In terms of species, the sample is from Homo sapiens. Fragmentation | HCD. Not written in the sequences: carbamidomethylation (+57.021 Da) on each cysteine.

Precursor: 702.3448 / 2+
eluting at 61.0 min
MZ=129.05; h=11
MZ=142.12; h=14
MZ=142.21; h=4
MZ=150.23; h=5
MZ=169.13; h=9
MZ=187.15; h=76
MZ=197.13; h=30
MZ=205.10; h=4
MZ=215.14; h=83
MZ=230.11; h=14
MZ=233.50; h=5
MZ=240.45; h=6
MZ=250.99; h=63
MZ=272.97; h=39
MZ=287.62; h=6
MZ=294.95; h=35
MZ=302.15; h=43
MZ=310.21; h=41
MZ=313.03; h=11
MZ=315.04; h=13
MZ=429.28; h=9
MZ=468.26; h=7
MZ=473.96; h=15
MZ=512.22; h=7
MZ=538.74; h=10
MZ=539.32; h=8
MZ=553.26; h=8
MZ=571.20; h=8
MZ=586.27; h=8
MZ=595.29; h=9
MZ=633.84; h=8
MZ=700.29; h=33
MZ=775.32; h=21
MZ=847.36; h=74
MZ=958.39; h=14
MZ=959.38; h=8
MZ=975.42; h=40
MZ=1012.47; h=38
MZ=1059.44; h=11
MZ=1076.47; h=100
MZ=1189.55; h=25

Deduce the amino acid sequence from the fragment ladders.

The uncharged mass of the precursor at m/z 702.3448 (2+) is 1402.675 Da.

Start at 19.018 (water plus a proton) and follow the y series from the C-terminus:
y1 205.10: +186.08 = W
y2 302.15: +97.05 = P
y4 553.26: +251.11 = possibly H + N
y5 700.29: +147.03 = M(+15.99)
y6 847.36: +147.07 = F
y7 975.42: +128.06 = Q
y8 1076.47: +101.05 = T
y9 1189.55: +113.08 = L/I
Beyond the last y ion, up to the whole peptide (MH+): 214.13 = possibly L/I + T

b series | from N-terminus | start H+ (1.007):
b2 215.14: +214.13 = possibly L/I + T
b4 429.28: +214.14 = possibly L/I + T

Together the steps give [214.13]LTQFM(ox)[251.11]PW, with each open stretch written as its mass. Leu and Ile weigh the same, so both are written L.

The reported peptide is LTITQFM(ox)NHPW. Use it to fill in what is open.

214.13: LT, 214.132 by calculation
251.11: NH, 251.102 by calculation
Whole peptide: calculated 1402.670 Da, measured 1402.675.

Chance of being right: 0.99
Assigned peaks:
ion	m/z
y8	1076.47
b2	215.14
a2	187.15
y6	847.36
y2	302.15
b3-H2O	310.21
y7	975.42
y8-CH4SO	1012.47
y5	700.29
b2-H2O	197.13
y9	1189.55
int(TQ)	230.11
y7-NH3	958.39
y8-NH3	1059.44
y8^2	538.74
y9^2	595.29
b4	429.28
y4	553.26
y9-H2O^2	586.27
b5-H2O	539.32
y1	205.10